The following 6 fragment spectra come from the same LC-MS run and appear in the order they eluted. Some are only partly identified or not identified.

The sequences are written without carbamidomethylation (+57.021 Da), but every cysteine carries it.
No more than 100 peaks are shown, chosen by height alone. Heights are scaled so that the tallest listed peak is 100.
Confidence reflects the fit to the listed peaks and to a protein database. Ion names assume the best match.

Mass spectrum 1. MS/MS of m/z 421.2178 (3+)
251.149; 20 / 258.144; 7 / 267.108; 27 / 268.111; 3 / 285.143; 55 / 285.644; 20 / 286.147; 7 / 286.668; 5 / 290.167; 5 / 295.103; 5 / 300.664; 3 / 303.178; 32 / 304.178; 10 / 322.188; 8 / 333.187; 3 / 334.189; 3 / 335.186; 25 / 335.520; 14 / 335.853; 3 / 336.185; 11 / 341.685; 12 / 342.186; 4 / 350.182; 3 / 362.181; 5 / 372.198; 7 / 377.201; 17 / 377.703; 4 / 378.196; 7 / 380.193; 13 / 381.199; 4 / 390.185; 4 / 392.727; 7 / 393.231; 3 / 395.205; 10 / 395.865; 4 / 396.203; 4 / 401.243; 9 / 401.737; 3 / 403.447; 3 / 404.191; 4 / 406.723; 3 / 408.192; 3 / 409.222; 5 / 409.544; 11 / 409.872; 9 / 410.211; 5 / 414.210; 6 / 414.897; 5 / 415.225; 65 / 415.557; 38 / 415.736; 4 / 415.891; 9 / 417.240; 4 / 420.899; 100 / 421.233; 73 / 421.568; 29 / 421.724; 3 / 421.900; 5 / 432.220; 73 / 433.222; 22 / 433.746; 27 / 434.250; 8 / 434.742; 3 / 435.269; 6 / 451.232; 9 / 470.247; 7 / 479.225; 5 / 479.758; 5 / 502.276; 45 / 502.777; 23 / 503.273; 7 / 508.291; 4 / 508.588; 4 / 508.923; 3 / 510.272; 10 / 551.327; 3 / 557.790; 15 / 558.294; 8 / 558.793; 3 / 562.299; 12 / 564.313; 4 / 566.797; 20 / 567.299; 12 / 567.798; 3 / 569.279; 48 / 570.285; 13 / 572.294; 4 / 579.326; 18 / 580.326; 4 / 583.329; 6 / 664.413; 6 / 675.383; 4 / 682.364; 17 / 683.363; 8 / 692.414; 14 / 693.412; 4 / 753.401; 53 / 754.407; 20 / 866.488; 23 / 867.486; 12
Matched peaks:
333.187  y3
417.240  y7++
470.247  y4
510.272  y9++
583.329  y5
Interpretation: NQADHLIHGTR
Probability: 55%
Alternatives: n/a
Looks chimeric with: KEHIAIHEAGR (3+, m/z 420.90): b2 258.144, y3 303.178, b3 395.205, y4 432.220, y5 569.279, b5 579.326, y6 682.364, y7 753.401, y8 866.488

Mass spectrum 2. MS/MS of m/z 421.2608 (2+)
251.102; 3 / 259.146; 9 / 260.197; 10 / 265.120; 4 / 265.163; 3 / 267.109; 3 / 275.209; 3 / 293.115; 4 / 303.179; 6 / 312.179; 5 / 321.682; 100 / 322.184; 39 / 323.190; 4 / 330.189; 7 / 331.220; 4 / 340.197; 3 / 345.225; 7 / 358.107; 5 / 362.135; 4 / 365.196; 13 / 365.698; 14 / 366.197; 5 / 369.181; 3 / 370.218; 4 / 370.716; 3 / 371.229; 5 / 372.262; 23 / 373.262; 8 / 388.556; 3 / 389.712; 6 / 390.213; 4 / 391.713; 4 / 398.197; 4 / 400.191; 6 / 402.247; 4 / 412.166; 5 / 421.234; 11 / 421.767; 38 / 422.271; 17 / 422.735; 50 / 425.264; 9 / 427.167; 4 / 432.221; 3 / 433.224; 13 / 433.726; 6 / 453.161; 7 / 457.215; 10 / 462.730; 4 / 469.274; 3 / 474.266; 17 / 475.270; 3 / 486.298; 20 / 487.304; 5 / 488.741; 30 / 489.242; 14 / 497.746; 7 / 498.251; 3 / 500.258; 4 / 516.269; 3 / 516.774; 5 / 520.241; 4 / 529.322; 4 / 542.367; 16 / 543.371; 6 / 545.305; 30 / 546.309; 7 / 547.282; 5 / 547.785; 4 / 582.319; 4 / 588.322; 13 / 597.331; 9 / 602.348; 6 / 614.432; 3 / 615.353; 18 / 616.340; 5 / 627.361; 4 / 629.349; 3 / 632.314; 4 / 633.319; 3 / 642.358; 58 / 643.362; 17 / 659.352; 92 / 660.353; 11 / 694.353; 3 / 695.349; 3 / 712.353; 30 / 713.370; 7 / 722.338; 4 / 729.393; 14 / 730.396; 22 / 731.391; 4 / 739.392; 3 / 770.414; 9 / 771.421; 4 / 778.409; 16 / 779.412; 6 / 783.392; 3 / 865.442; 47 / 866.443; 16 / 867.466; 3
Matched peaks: none made
Interpretation: unassigned

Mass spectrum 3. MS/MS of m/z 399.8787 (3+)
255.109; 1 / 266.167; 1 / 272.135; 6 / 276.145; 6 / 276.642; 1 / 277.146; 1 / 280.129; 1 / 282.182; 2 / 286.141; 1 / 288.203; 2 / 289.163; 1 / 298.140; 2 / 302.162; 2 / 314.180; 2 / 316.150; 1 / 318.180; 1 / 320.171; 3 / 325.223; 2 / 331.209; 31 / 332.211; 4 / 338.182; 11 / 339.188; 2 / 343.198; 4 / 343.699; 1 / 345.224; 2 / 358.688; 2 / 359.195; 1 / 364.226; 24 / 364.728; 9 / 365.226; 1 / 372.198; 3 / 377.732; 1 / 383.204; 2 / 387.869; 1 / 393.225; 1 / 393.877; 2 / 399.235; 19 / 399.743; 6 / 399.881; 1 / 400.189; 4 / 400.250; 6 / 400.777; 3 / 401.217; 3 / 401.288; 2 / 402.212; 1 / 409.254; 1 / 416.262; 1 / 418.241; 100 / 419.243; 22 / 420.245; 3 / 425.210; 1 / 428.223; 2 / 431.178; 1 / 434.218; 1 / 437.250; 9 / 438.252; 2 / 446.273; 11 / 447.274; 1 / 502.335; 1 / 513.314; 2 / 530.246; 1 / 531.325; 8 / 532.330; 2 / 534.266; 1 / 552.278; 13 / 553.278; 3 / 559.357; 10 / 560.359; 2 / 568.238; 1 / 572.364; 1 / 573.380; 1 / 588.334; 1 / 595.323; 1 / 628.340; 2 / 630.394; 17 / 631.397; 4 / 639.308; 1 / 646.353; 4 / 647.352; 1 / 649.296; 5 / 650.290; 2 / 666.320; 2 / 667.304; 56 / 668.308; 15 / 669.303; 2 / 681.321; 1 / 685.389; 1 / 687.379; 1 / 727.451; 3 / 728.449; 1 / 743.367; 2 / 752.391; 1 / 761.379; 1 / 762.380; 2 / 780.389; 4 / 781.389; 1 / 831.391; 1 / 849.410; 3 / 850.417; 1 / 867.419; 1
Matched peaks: none made
Interpretation: no confident match

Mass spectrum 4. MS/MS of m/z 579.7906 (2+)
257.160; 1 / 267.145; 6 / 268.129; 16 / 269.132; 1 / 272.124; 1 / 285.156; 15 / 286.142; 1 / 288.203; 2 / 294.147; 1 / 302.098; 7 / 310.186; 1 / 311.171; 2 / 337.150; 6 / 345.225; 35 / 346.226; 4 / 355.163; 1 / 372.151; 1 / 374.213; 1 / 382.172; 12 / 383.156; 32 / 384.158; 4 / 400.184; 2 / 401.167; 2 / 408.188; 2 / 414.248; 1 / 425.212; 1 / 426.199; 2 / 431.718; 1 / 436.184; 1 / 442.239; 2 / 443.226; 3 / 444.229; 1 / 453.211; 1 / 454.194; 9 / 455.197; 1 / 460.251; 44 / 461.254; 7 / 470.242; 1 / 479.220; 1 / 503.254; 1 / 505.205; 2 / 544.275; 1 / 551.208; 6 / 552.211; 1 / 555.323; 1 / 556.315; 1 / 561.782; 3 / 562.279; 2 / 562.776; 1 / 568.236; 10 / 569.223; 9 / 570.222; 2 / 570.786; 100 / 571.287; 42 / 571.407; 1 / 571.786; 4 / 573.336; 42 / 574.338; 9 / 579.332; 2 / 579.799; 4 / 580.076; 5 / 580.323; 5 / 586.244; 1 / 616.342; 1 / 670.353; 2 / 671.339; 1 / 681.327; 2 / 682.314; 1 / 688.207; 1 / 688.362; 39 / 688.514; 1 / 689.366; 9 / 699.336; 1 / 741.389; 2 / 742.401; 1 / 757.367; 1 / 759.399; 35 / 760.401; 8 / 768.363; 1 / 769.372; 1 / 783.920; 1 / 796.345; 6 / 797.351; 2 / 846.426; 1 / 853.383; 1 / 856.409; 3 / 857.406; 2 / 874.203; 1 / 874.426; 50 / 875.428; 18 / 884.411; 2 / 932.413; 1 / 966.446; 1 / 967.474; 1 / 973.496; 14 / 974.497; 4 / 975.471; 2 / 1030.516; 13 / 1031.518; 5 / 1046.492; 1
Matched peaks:
257.160  a3
267.145  b3-H2O
268.129  b3-NH3
269.132  b3-NH3 M+1
285.156  b3
286.142  int(GID)
372.151  int(DANA)
382.172  b4-H2O
383.156  b4-NH3
384.158  b4-NH3 M+1
400.184  b4
453.211  b5-H2O
454.194  b5-NH3
455.197  b5-NH3 M+1
568.236  b6-NH3
570.786  p-H2O++
571.287  p-H2O++ M+1
571.786  p-H2O++ M+2
670.353  y6-H2O
671.339  y6-NH3
688.362  y6
689.366  y6 M+1
741.389  y7-H2O
759.399  y7
760.401  y7 M+1
856.409  y8-H2O
857.406  y8-H2O M+1
874.426  y8
875.428  y8 M+1
Interpretation: NGIDANAENIK
Probability: 90%
Alternatives: n/a
Elemental formula: C47H79N15O19 | Theoretical neutral mass: 1157.5677 Da | Bonds covered: 3 of 10 | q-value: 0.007 | Order not shown by the fragments: N1-I3, N6-K11

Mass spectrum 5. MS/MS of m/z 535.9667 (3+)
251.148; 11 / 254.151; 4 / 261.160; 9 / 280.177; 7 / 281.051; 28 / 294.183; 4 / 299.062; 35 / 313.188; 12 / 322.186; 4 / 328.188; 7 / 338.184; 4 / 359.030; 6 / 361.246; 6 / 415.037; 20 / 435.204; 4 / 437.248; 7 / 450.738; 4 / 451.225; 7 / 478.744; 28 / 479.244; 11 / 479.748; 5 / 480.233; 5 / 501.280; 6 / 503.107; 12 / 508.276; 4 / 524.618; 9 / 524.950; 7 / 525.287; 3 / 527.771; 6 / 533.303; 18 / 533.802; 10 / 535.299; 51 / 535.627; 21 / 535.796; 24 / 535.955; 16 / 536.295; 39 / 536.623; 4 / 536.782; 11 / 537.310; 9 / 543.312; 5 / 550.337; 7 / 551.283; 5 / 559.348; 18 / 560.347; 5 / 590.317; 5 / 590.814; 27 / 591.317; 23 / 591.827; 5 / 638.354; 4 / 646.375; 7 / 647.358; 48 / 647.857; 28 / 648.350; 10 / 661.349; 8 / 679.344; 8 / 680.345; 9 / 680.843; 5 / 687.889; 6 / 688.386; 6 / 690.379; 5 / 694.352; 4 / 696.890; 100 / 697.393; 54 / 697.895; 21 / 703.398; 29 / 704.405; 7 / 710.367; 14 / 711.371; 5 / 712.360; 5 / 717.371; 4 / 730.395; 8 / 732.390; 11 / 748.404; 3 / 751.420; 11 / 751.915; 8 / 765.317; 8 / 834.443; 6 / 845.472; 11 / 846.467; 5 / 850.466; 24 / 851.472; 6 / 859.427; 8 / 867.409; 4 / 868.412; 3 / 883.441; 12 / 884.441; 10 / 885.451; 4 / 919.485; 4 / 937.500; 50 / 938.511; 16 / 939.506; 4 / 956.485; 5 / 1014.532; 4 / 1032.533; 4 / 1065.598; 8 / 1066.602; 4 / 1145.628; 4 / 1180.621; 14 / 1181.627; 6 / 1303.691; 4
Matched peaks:
280.177  y5++
313.188  b3
328.188  int(VLD)
361.246  y3
533.303  y10++
533.802  y10++ M+1
559.348  y5
560.347  y5 M+1
590.814  y11++
591.317  y11++ M+1
638.354  y12-H2O++
646.375  y6
647.358  y12++
647.857  y12++ M+1
687.889  y13-H2O++
688.386  y13-H2O++ M+1
696.890  y13++
697.393  y13++ M+1
697.895  y13++ M+2
703.398  y7
704.405  y7 M+1
730.395  b14++
850.466  y8
851.472  y8 M+1
919.485  y9-H2O
937.500  y9
938.511  y9 M+1
939.506  y9 M+2
1065.598  y10
1066.602  y10 M+1
1180.621  y11
1181.627  y11 M+1
Interpretation: NVVLDKSFGSPTITK
Probability: 99%
Alternatives: n/a
Elemental formula: C72H120N18O23 | Theoretical neutral mass: 1604.8774 Da | Bonds covered: 11 of 14 | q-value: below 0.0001 | Order not shown by the fragments: N1-V2, P11-T12, I13-T14

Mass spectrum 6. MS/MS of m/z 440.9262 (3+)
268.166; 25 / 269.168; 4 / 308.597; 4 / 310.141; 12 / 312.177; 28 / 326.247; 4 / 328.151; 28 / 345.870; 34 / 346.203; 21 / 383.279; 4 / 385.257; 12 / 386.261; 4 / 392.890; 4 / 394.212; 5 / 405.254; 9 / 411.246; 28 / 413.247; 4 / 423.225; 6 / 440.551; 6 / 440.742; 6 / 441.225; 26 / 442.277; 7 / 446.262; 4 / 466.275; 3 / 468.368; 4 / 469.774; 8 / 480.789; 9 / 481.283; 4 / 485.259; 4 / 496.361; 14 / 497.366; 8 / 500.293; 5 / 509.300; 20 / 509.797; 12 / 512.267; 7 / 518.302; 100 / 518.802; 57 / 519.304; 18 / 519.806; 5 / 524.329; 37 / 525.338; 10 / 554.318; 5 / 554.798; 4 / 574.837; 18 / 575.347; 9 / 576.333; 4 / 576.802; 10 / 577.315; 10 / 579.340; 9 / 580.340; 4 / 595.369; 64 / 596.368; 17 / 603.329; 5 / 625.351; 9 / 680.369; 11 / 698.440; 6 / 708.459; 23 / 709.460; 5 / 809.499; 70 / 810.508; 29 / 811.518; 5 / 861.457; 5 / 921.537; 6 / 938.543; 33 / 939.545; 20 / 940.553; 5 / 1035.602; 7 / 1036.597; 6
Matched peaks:
268.166  b3-H2O
269.168  b3-H2O M+1
345.870  y9+++
346.203  y9+++ M+1
466.275  b9++
500.293  y4-H2O
509.300  y9-H2O++
509.797  y9-H2O++ M+1
518.302  y4
519.304  y4 M+1
574.837  y10++
1035.602  y9
1036.597  y9 M+1
Interpretation: TALVIHPAQKDK
Probability: 30%
Alternatives: n/a

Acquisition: Digestion of the proteins employed trypsin. The fragmentation method was HCD, and the measurements were made on Orbitrap Exploris 480.